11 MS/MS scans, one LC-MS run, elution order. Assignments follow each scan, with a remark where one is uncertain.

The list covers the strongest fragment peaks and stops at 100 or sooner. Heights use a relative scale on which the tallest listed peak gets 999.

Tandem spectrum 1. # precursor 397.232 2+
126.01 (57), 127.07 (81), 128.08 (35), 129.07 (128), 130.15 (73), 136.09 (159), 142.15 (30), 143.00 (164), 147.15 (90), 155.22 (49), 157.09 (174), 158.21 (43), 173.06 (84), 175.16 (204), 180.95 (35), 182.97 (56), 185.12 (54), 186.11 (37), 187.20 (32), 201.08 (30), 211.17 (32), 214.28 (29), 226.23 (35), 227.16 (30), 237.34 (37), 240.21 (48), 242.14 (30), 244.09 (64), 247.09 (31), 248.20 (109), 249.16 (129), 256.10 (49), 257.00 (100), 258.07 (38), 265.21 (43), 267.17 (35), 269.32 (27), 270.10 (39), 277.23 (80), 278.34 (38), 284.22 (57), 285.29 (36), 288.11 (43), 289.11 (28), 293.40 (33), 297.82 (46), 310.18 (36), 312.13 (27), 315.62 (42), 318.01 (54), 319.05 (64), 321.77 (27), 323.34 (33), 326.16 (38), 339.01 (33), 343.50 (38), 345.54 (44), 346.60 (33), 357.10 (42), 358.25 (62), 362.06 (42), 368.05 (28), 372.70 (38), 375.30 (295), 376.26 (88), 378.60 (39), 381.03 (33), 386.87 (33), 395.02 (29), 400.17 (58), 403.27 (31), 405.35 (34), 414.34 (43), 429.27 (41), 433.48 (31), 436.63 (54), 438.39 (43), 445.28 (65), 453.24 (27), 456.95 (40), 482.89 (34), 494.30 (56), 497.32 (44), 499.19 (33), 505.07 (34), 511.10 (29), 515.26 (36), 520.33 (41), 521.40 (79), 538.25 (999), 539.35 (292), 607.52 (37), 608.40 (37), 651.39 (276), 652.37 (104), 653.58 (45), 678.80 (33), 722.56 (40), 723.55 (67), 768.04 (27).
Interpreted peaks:
- y1 +R, 175.16
- y3 +TV, 375.30
- y4 +Y, 538.25
- y5 +I, 651.39
- b2 +AA, 143.00
- y1-H2O, 157.09
- imm(Y), 136.09
- y3 13C, 376.26
- y4 13C, 539.35
- y5 13C, 652.37
Sequence: AAIYTVR (prob. 0.99)
Formula: C36H60N10O10
Share of listed intensity explained: 40%
Protein's organism: Mus musculus
Order not shown by the fragments: T5-V6

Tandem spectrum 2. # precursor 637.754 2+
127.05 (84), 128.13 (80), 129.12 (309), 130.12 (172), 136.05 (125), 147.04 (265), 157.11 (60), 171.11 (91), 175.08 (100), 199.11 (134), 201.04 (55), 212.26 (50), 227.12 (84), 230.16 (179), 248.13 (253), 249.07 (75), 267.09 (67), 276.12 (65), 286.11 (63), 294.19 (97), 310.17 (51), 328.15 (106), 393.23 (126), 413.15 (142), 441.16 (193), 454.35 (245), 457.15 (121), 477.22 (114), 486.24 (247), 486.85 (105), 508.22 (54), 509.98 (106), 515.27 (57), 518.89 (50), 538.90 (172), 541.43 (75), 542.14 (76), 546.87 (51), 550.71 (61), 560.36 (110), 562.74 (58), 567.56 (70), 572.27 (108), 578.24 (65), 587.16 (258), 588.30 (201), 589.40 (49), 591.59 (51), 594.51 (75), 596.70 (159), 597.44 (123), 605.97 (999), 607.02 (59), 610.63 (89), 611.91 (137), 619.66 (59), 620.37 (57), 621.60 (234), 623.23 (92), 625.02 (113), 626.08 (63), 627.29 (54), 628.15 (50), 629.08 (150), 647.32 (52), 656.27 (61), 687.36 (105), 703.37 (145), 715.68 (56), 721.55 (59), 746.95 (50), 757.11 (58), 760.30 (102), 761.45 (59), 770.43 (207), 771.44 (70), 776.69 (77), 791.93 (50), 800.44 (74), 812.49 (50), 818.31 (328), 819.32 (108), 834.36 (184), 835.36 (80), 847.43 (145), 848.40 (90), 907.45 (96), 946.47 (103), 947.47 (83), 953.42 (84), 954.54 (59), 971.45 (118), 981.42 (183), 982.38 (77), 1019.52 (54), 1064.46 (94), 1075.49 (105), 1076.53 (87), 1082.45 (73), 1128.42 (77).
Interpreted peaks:
- y2 +M[+15.9949]K, 294.19
- y3 +Y, 457.15
- y4 +D, 572.27
- y5 +D, 687.36
- y6 +F, 834.36
- y7 +H, 971.45
- y7^2, 486.24
- y8^2 +E, 550.71
- b2 +SS, 175.08
- b4 +EH, 441.16
- b6 +FD, 703.37
- b7 +D, 818.31
- b8 +Y, 981.42
- b9 +M[+15.9949], 1128.42
- y1-H2O, 129.12
- y8-H2O, 1082.45
- b2-H2O, 157.11
- b3-H2O, 286.11
- b7-H2O, 800.44
- a4, 413.15
- y1 or a2, 147.04
- y7-H2O or a8, 953.42
- imm(Y), 136.05
- b7 13C, 819.32
- y6 13C, 835.36
- b8 13C, 982.38
Sequence: SSEHFDDYM[+15.9949]K (prob. 0.99)
Formula: C54H75N13O21S
Share of listed intensity explained: 31%
Protein's organism: Mus musculus
Order not shown by the fragments: none

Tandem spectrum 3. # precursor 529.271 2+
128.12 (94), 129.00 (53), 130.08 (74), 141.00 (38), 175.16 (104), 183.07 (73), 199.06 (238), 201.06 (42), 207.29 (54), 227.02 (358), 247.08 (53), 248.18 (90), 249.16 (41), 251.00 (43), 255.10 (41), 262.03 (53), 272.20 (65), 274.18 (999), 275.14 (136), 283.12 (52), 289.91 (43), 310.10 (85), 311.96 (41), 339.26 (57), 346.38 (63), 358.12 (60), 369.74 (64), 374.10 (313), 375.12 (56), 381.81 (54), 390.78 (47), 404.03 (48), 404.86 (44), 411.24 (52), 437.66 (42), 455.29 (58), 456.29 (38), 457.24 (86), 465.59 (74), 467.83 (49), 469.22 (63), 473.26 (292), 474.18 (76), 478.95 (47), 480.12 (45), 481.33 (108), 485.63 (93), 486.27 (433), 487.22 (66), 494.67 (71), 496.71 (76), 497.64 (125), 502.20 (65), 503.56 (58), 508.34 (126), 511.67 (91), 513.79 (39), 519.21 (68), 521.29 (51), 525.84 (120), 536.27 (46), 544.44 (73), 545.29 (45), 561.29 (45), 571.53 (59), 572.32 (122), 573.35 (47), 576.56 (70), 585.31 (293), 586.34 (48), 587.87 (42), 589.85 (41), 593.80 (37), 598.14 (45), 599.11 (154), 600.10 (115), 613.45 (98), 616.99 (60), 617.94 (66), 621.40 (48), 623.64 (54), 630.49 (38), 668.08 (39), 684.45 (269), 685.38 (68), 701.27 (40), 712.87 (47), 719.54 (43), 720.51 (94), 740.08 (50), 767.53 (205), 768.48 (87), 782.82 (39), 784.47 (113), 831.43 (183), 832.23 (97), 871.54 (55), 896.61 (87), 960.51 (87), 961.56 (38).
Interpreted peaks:
- y1 +R, 175.16
- y2 +V, 274.18
- y4 +PD, 486.27
- y5 +V, 585.31
- y6 +V, 684.45
- y7 +M[+15.9949], 831.43
- y8 +E, 960.51
- b2 +PE, 227.02
- b3 +M[+15.9949], 374.10
- b4 +V, 473.26
- b5 +V, 572.32
- b7 +PD, 784.47
- y4-NH3, 469.22
- b4-H2O, 455.29
- a2, 199.06
- b3 13C, 375.12
- b4 13C, 474.18
- y4 13C, 487.22
- b5 13C, 573.35
- y5 13C, 586.34
- y6 13C, 685.38
- y7 13C, 832.23
- y8 13C, 961.56
Sequence: PEM[+15.9949]VVPDVR (prob. 0.99)
Formula: C45H76N12O15S
Share of listed intensity explained: 47%
Protein's organism: Mus musculus
Order not shown by the fragments: P6-D7

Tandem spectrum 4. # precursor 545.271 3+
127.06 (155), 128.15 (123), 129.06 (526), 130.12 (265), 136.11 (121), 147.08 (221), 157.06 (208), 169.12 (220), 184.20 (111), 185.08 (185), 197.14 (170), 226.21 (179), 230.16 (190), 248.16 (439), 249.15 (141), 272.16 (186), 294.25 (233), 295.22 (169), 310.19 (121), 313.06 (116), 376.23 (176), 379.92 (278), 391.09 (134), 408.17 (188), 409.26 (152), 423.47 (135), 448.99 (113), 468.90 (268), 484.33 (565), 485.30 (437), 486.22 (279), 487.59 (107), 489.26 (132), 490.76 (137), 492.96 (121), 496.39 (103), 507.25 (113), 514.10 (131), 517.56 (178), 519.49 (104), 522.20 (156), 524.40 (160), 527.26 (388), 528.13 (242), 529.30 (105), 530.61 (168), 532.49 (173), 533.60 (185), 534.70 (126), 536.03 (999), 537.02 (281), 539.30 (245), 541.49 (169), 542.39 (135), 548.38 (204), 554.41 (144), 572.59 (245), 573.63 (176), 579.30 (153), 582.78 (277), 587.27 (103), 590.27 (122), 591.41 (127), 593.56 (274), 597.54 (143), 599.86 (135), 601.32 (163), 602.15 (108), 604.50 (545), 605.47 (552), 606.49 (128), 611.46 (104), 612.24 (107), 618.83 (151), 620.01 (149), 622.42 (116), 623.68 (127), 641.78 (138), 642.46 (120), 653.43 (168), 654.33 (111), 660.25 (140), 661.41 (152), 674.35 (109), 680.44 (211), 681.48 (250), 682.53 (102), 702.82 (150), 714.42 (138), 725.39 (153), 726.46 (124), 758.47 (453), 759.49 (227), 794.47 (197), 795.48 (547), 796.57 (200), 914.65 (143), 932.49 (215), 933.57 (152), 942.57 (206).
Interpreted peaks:
- y5, 601.32
- y6 +L, 714.42
- y8 +AM[+15.9949], 932.49
- y9^2 +Y, 548.38
- y10^2 +L, 604.50
- y12^2 +PV, 702.82
- b2 +QT, 230.16
- b9^2, 517.56
- imm(Y), 136.11
- y8 13C, 933.57
Sequence: QTPVLYAM[+15.9949]LDHSRS (prob. 0.80)

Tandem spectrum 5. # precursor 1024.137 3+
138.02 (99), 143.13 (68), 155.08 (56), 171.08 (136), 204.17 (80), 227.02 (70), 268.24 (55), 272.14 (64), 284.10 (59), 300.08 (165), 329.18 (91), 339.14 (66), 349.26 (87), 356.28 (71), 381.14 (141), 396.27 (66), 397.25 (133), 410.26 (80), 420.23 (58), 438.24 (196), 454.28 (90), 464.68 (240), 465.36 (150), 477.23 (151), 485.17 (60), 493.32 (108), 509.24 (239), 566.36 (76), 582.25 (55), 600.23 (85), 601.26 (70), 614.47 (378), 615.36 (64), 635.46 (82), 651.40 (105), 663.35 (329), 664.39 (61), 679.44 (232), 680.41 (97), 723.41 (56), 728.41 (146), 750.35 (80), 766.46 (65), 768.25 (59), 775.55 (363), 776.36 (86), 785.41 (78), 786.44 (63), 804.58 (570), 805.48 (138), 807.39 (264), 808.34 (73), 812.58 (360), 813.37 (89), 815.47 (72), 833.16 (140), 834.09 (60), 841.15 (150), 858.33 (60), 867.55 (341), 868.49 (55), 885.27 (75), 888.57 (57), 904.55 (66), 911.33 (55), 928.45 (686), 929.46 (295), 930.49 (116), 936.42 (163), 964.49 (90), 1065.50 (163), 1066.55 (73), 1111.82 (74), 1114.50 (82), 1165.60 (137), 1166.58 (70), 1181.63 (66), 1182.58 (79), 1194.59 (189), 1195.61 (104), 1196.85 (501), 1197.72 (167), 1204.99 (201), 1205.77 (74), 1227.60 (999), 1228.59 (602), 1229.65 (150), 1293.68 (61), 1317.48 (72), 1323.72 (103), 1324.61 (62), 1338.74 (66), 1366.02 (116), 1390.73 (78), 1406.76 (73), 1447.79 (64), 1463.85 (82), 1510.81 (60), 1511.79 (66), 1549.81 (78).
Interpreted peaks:
- y2 +PR, 272.14
- y3 +G, 329.18
- y6 +GPM, 614.47
- y10, 928.45
- y10^2, 464.68
- y12 +GE, 1114.50
- y13 +P[+15.9949], 1227.60
- y17^2, 812.58
- y18^2 +G, 841.15
- y25^2, 1196.85
- y28^2 +P[+15.9949]GA, 1317.48
- y29^2 +P, 1366.02
- b2 +GL, 171.08
- b3 +P[+15.9949], 284.10
- b5 +GP, 438.24
- b8 +P[+15.9949]GA, 679.44
- b15, 1390.73
- b16 +G, 1447.79
- y14-H2O, 1338.74
- b5-H2O, 420.23
- a2, 143.13
- a8, 651.40
- y6 13C, 615.36
- b8 13C, 680.41
- y10 13C, 929.46
- y13 13C, 1228.59
Sequence: GLP[+15.9949]GPP[+15.9949]GAPGPQGFQGPP[+15.9949]GEP[+15.9949]GEP[+15.9949]GGSGPMGPR (prob. 0.40); GLP[+15.9949]GPP[+15.9949]GAP[+15.9949]GPQGFQGPPGEP[+15.9949]GEP[+15.9949]GGSGPMGPR (prob. 0.15); GLP[+15.9949]GPPGAP[+15.9949]GPQGFQGP[+15.9949]PGEP[+15.9949]GEP[+15.9949]GGSGPMGPR (prob. 0.10); GLP[+15.9949]GPP[+15.9949]GAPGPQGFQGP[+15.9949]PGEP[+15.9949]GEP[+15.9949]GGSGPMGPR (prob. 0.05)
The site of the modification is ambiguous.

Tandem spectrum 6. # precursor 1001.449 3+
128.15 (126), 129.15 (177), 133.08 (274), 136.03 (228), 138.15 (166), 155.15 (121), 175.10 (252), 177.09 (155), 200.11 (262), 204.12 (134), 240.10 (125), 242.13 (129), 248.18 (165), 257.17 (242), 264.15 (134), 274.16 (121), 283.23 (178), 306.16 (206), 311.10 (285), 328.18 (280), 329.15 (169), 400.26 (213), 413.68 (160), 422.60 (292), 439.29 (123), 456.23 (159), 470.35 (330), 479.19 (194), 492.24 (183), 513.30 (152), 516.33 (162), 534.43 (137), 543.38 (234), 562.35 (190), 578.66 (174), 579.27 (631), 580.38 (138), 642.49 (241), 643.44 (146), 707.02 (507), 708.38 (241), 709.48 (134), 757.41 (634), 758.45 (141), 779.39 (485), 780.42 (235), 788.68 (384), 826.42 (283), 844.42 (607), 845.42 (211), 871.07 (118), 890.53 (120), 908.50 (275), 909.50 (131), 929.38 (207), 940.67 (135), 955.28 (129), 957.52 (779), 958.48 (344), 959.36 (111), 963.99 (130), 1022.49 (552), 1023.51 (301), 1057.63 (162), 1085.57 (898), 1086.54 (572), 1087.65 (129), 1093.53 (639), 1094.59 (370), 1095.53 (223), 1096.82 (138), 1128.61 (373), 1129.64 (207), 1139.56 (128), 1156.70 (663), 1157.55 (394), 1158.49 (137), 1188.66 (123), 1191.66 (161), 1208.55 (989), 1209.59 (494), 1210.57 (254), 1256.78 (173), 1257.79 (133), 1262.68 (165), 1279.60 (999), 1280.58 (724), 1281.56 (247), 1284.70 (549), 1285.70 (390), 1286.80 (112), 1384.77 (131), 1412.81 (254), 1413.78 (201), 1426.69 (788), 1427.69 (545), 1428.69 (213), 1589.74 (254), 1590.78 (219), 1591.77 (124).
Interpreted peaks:
- y1 +R, 175.10
- y2 +M, 306.16
- y3 +W, 492.24
- y4 +S, 579.27
- y5 +E, 708.38
- y6 +A, 779.39
- y7 +E, 908.50
- y8 +N, 1022.49
- y9 +A, 1093.53
- y10 +D, 1208.55
- y11 +A, 1279.60
- y12 +F, 1426.69
- y13 +Y, 1589.74
- b3 +RQD, 400.26
- b4 +L, 513.30
- b5 +E, 642.49
- b6 +D, 757.41
- b7 +S, 844.42
- b8 +L, 957.52
- b8^2, 479.19
- b9 +Q, 1085.57
- b9^2, 543.38
- b10 +A, 1156.70
- b13^2 +Q[+0.9840]QY, 788.68
- b7-H2O, 826.42
- a1, 129.15
- a9, 1057.63
- a10, 1128.61
- b4^2 or a2, 257.17
- imm(Y), 136.03
- y4 13C, 580.38
- y5 13C, 709.48
- b6 13C, 758.45
- y6 13C, 780.42
- b7 13C, 845.42
- y7 13C, 909.50
- b8 13C, 958.48
- b9 13C, 1086.54
- y9 13C, 1094.59
- b10 13C, 1157.55
- y10 13C, 1209.59
- y11 13C, 1280.58
- y12 13C, 1427.69
- y13 13C, 1590.78
Sequence: RQDLEDSLQAQ[+0.9840]QYFADANEAESWMR (prob. 0.55); RQDLEDSLQAQQ[+0.9840]YFADANEAESWMR (prob. 0.15); RQDLEDSLQAQQYFADANEAESWMR as its M+1 isotope (prob. 0.15)
Protein's organism: Mus musculus

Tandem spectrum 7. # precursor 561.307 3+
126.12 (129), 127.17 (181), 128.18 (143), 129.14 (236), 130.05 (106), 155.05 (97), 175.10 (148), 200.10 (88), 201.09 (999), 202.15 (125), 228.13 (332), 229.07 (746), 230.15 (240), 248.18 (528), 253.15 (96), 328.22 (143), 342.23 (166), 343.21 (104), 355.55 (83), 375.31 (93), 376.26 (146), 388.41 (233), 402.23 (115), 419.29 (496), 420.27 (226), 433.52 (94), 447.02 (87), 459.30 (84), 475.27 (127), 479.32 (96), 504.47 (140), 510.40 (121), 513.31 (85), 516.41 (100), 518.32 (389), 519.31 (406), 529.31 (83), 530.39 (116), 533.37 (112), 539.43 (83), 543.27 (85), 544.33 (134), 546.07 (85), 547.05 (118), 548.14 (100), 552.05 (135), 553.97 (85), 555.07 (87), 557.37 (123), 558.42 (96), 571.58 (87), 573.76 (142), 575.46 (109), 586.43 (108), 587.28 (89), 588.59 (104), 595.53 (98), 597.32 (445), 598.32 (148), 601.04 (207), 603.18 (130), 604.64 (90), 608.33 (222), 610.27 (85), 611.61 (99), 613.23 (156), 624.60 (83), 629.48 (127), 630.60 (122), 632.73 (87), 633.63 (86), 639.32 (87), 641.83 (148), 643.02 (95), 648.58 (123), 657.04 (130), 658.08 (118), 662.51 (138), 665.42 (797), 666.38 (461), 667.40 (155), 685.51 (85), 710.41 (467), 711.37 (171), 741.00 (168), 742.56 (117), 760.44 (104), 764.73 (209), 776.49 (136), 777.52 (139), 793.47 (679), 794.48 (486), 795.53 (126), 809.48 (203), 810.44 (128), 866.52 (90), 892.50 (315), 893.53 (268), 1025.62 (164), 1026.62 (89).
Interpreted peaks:
- y2 +PH, 253.15
- y4 +TR, 510.40
- y5 +S, 597.32
- y6 +L, 710.41
- y7 +V, 809.48
- y9 +CL, 1025.62
- y9^2, 513.31
- y12^2 +SSL, 657.04
- y15^2 +AGL, 777.52
- b2 +AG, 129.14
- b3 +A, 200.10
- b7, 544.33
- b9 +LC, 760.44
- b12^2 +LVL, 543.27
- y5 13C, 598.32
- y6 13C, 711.37
- y7 13C, 810.44
- y9 13C, 1026.62
Sequence: AGAGLSSLCLVLSTRPH (prob. 0.90)
Formula: C72H124N22O22S
Share of listed intensity explained: 16%
Protein's organism: Mus musculus
Order not shown by the fragments: A1-G2, G4-L5, T14-R15, P16-H17

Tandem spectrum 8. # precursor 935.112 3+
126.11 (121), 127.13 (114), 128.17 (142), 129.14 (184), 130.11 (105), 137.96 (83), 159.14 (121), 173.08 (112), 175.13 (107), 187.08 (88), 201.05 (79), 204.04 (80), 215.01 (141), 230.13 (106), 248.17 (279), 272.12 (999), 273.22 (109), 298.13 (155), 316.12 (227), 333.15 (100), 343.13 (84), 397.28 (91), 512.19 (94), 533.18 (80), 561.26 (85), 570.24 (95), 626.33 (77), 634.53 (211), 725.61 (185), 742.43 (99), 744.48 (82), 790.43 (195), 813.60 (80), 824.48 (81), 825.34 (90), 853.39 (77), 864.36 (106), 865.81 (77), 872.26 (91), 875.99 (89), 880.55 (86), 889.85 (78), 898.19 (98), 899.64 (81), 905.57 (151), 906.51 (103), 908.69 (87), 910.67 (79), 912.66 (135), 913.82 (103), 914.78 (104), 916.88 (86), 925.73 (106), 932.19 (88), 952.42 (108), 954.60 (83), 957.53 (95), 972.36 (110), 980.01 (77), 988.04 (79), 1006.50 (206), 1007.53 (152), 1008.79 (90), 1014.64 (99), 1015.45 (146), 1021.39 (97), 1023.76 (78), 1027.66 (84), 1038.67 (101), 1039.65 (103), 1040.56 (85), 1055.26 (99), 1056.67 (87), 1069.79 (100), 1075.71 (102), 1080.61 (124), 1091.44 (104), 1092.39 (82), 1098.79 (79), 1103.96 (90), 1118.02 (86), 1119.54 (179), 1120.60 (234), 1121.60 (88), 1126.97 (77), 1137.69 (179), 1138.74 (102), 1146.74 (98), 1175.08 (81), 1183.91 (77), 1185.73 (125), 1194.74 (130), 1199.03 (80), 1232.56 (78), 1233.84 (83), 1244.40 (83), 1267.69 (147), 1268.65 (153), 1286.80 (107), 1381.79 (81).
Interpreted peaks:
- y1 +R, 175.13
- y2 +P, 272.12
- y7, 790.43
- y8 +D, 905.57
- y9 +T, 1006.50
- y10 +I, 1119.54
- y11 +I, 1232.56
- b8, 952.42
- b11 +SVE, 1267.69
- b11^2, 634.53
- b10-H2O, 1120.60
- b16-H2O^2, 889.85
- y8 13C, 906.51
- y9 13C, 1007.53
Sequence: NPVVHEFESVELSCIITDSQTSDPR as its M+1 isotope (prob. 0.80); N[+0.9840]PVVHEFESVELSCIITDSQTSDPR (prob. 0.05)
Either deamidation, or the instrument picked a heavier isotope.
Protein's organism: Mus musculus

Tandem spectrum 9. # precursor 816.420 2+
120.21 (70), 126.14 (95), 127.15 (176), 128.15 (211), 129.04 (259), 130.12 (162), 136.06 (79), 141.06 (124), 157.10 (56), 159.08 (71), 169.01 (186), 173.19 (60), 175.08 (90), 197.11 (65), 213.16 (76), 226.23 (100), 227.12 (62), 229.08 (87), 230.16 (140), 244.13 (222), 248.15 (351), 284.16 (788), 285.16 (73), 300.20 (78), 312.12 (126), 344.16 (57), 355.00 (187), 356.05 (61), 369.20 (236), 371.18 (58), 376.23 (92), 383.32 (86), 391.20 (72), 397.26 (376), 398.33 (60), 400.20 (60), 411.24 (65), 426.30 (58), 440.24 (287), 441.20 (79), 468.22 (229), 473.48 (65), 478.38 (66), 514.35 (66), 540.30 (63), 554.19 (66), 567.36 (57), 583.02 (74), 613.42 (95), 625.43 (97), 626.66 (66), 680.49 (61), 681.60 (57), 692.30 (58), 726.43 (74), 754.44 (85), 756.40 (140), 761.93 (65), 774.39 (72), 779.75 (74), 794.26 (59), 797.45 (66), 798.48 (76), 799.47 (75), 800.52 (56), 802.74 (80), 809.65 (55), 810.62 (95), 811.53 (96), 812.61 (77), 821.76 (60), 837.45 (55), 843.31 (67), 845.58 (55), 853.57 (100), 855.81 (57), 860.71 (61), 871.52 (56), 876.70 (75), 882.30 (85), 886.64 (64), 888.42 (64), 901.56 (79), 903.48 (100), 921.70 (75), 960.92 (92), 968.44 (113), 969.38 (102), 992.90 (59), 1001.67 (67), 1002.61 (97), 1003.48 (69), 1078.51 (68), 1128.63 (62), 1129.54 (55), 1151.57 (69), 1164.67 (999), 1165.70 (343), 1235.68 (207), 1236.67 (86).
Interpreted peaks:
- y2 +PK, 244.13
- y3 +F, 391.20
- y4 +S, 478.38
- y5 +F, 625.43
- y6 +E, 754.44
- y7 +V, 853.57
- y8 +D, 968.44
- y10 +PV, 1164.67
- y11 +A, 1235.68
- b2 +PA, 169.01
- b3 +D, 284.16
- b4 +L, 397.26
- b5 +A, 468.22
- y1-H2O, 129.04
- y2-H2O, 226.23
- a2, 141.06
- a4, 369.20
- a5, 440.24
- imm(F), 120.21
- b4 13C, 398.33
- y10 13C, 1165.70
- y11 13C, 1236.67
Sequence: PADLAPVDVEFSFPK (prob. 0.99)
Formula: C77H114N16O23
Share of listed intensity explained: 44%
Protein's organism: Mus musculus
Order not shown by the fragments: P1-A2, P6-V7, P14-K15

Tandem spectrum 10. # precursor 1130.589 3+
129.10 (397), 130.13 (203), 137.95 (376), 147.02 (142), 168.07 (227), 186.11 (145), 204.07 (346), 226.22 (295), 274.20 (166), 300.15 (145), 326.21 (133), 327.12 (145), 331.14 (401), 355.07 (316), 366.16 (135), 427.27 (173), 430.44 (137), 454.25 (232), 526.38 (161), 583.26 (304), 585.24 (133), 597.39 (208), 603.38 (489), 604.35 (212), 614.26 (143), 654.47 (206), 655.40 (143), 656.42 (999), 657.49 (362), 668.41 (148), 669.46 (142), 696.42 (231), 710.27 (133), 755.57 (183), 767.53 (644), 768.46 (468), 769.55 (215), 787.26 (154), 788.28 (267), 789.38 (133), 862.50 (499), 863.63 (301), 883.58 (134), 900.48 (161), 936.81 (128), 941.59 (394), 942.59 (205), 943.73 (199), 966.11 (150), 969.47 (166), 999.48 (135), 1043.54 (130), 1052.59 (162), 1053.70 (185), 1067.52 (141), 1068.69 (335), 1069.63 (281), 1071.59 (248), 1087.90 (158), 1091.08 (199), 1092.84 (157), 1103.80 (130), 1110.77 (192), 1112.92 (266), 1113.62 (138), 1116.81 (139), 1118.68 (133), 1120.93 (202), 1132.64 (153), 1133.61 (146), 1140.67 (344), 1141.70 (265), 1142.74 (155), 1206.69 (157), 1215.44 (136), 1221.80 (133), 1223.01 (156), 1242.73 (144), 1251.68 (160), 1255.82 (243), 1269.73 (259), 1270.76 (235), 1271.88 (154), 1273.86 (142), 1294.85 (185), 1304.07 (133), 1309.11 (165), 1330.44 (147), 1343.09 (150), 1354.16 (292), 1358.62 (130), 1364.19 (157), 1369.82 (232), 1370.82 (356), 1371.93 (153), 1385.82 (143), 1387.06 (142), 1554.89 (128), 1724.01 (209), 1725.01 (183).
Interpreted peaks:
- y1 +K, 147.02
- y3 +AL, 331.14
- y4 +V, 430.44
- y6 +PE, 656.42
- y7 +V, 755.57
- y9 +GE, 941.59
- y10 +Q, 1069.63
- y11 +A, 1140.67
- y12 +E, 1269.73
- b5, 526.38
- b7 +VA, 696.42
- b8 +A, 767.53
- b14, 1369.82
- y1-H2O, 129.10
- y10-NH3, 1052.59
- y12-H2O, 1251.68
- a6, 597.39
- a7, 668.41
- y6 13C, 657.49
- y9 13C, 942.59
- y11 13C, 1141.70
- y12 13C, 1270.76
Sequence: VPTLDVAAPSM[+15.9949]GVDLALPGAEVEAQGEVPEVALK as its M+1 isotope (prob. 0.45); VPTLDVAAPSM[+15.9949]GVDLALPGAEVEAQ[+0.9840]GEVPEVALK (prob. 0.10)
Either deamidation, or the instrument picked a heavier isotope.

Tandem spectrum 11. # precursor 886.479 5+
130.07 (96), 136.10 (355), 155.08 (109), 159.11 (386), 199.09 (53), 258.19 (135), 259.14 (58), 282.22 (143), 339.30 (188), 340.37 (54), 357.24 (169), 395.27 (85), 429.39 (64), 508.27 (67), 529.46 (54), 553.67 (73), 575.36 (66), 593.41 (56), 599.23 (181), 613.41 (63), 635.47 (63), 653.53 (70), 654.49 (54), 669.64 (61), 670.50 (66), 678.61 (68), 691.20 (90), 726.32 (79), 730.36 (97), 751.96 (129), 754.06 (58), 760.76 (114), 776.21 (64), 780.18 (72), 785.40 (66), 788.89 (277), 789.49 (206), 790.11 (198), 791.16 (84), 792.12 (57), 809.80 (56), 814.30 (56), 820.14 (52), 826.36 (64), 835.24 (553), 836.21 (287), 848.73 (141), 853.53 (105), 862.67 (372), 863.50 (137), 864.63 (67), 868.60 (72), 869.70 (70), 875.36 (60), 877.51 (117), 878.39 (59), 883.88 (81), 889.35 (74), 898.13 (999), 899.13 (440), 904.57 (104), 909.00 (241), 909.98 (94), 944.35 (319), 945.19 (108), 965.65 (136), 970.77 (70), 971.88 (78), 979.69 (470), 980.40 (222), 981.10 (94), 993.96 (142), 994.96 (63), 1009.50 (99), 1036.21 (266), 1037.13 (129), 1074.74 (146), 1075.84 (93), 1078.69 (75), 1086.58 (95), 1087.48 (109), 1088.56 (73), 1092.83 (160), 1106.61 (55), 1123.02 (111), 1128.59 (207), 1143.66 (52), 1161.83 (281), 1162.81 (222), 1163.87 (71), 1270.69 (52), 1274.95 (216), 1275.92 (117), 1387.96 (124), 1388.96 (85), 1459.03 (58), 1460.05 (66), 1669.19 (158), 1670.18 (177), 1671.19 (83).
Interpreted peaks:
- y4, 529.46
- y7 +IYV, 904.57
- y9 +GI, 1074.74
- y10 +S, 1161.83
- y11 +L, 1274.95
- y12 +L, 1387.96
- y13 +A, 1459.03
- y13^2, 730.36
- y15 +PL, 1669.19
- y15^2, 835.24
- y16^2 +F, 909.00
- y17^2 +A, 944.35
- y18^2 +V, 993.96
- y19^2 +W, 1086.58
- b5^2, 339.30
- b9, 1106.61
- b10^2 +Y, 635.47
- b12^2 +SY, 760.76
- b13^2 +G, 788.89
- b14^2 +F, 862.67
- b15^2 +A, 898.13
- b16^2 +Y, 979.69
- b17^2 +I, 1036.21
- b18^2 +L, 1092.83
- b21^2 +AWV, 1270.69
- y1-NH3, 130.07
- imm(Y), 136.10
- imm(W), 159.11
- y9 13C, 1075.84
- y10 13C, 1162.81
- y11 13C, 1275.92
- y12 13C, 1388.96
- y13 13C, 1460.05
- y15 13C, 1670.18
Sequence: HSEWHVNTDYSYGFAYILAWVAFPLALLSGIIYVILRK as its M+2 isotope (prob. 0.98)
Formula: C216H313N49O52
Share of listed intensity explained: 52%
Protein's organism: Mus musculus
Order not shown by the fragments: H1-H5, V6-D9, S11-Y12, P24-L25, G30-I31, I32-V34, I35-K38

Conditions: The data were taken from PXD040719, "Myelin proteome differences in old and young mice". In terms of species, the sample is from Mus musculus. The sample: strain: C57BL/6J; material: sciatic nerve myelin fraction (pooled nerves); extract: myelin isolated by sucrose gradient ultracentrifugation. Proteolytic enzyme: trypsin. Data were collected with HCD fragmentation on Orbitrap Fusion Lumos. MS2 resolution: low (0.5 m/z tolerance).